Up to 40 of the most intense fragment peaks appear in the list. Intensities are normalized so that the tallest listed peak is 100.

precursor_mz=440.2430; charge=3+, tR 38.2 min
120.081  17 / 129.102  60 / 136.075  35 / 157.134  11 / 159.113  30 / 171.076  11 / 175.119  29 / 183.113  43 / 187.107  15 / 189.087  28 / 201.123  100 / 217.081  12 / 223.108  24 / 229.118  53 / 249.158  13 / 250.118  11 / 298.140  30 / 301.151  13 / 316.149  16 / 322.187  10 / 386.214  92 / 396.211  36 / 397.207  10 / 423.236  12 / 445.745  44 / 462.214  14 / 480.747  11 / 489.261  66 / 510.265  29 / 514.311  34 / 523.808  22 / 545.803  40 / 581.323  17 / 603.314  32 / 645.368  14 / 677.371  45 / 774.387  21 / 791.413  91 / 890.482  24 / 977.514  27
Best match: LDLSVNYKPNR (confidence 0.99)
Mods: none; Precursor error: +2.3 ppm; Cleavages seen: 9 of 10; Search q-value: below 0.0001; Neutral mass: 1317.707 Da
Assigned peaks:
a2	201.123
y3	386.214
y6	791.413
y8 2+	489.261
b2	229.118
y5	677.371
y7 2+	445.745
y9 2+	545.803
y6 2+	396.211
imm Y	136.075
y4	514.311
y10 2+	603.314
internal-DLS-H2O	298.140
internal-SV-CO	159.113
y1	175.119
y8	977.514
y7	890.482
y6-NH3	774.387
internal-DLS	316.149
internal-SV	187.107
internal-SVN	301.151
y8-NH3 2+	480.747

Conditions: The sample derives from Maribacter sp. MAR_2009_72. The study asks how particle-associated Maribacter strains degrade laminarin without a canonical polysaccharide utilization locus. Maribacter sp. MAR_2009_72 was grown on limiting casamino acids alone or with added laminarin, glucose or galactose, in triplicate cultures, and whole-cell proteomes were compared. Sample conditions: strain: MAR_2009_72 (DSM 29384); material: cells; medium: HaHa_100V with 0.3 g/L casamino acids; treatment: galactose; dose: 2 g/L; time: harvest at OD600 0.25. Protein digestion was performed with trypsin. Acquisition details: instrument Q Exactive HF, fragmentation HCD.